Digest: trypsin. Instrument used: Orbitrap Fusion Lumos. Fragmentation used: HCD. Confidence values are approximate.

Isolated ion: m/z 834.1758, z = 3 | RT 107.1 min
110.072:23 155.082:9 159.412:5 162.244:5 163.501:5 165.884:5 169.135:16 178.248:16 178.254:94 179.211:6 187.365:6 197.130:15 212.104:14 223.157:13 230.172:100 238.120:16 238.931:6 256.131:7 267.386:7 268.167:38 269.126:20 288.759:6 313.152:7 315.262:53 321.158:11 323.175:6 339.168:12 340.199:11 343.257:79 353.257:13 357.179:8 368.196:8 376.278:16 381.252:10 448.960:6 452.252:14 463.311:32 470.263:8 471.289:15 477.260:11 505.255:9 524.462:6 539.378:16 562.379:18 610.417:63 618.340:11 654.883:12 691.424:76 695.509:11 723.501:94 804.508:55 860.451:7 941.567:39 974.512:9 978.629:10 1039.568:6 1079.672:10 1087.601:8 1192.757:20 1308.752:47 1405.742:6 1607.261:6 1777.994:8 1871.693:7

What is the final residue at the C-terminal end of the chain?
Lysine, symbol K.

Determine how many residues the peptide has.
It contains 20 residues.

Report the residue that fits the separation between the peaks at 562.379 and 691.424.
They sit 129.045 apart, and that matches glutamate (E) (residue mass 129.043).

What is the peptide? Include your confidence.
(+229.16)-IPVALPGTTLPNGVHIEVSK(+229.16) (prob. 99%)

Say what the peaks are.
376.28 -> y1, 463.31 -> y2, 562.38 -> y3, 691.42 -> y4, 804.51 -> y5, 941.57 -> y6, 471.29 -> y6++, 1308.75 -> y10, 654.88 -> y10++, 343.26 -> b1, 539.38 -> b3, 610.42 -> b4, 723.50 -> b5, 978.63 -> b8, 1079.67 -> b9, 1192.76 -> b10, 223.16 -> y2-H2O++, 315.26 -> a1, 695.51 -> a5, 155.08 -> internal PG, 169.14 -> internal PV-CO, 197.13 -> internal PV, 212.10 -> internal PN, 238.12 -> internal PGT-H2O, 256.13 -> internal PGT, 268.17 -> internal PVA, 269.13 -> internal PNG, 357.18 -> internal PGTT, 368.20 -> internal PNGV, 381.25 -> internal PVAL, 470.26 -> internal PGTTL, 505.26 -> internal PNGVH, 618.34 -> internal PNGVHI, 110.07 -> imm(H), 230.17 -> whole tag

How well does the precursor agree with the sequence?
The calculated m/z equals 834.1683; accordingly, the error equals +9.0 ppm.

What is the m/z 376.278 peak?
You are looking at y1 at m/z 376.278, which corresponds to the last residue (K), charge 1+.